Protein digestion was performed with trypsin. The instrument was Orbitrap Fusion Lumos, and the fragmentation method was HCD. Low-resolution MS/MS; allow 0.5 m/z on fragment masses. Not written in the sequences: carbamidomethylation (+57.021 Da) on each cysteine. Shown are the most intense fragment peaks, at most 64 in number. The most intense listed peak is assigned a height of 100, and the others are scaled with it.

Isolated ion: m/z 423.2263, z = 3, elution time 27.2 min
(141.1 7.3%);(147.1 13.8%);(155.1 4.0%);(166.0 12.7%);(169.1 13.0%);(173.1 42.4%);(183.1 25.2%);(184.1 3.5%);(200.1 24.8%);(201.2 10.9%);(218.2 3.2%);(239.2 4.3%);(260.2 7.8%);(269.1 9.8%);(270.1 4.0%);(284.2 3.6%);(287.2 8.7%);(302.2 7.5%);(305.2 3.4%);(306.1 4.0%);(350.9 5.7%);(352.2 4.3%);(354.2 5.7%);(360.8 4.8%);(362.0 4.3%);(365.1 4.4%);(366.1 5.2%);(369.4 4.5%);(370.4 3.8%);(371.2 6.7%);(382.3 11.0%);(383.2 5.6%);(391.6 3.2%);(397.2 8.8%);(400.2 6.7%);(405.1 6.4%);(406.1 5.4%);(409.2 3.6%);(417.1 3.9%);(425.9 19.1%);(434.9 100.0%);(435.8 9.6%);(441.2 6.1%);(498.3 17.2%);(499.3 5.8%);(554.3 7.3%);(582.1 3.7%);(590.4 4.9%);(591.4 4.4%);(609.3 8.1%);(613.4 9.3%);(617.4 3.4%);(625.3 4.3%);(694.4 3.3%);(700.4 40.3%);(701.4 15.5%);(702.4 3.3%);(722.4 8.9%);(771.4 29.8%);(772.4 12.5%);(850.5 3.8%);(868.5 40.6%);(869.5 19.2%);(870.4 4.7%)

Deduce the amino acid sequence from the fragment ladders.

Given a precursor m/z of 423.2263 and a charge of 3+, the neutral mass equals 1266.657 Da.

y ladder, read from the C-terminal end, beginning with water plus a proton (19.018):
y1 147.1: +128.1 = K/Q
y2 260.2: +113.1 = L/I
y3 397.2: +137.0 = H
y4 498.3: +101.1 = T
y5 613.4: +115.1 = D
y6 700.4: +87.0 = S
y7 771.4: +71.0 = A
y8 868.5: +97.1 = P
Last y -> MH+ (whole peptide): 399.2 = a stretch that the mass alone does not identify

b series, read from the N-terminus, beginning at a proton (1.007):
b2 200.1: +199.1 = a gap that may be A + K/Q (this step gives no order)
b3 287.2: +87.1 = S
b4 400.2: +113.0 = L/I

What the steps support is {199.1}SLPASDTHL(K/Q); they leave the rest open. L is written for L/I.

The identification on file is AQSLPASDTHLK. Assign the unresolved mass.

AQ accounts for the 199.1 gap (calc. 199.096).
Peptide mass: 1266.657 Da (calculated).

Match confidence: secure, 99%
Peak assignments: 147.1 -> y1, 260.2 -> y2, 397.2 -> y3, 498.3 -> y4, 613.4 -> y5, 700.4 -> y6, 771.4 -> y7, 868.5 -> y8, 434.9 -> y8(2+), 200.1 -> b2, 287.2 -> b3, 400.2 -> b4, 425.9 -> y8-H2O(2+), 183.1 -> b2-NH3, 269.1 -> b3-H2O, 382.3 -> b4-H2O, 499.3 -> y4 iso1, 701.4 -> y6 iso1, 772.4 -> y7 iso1, 869.5 -> y8 iso1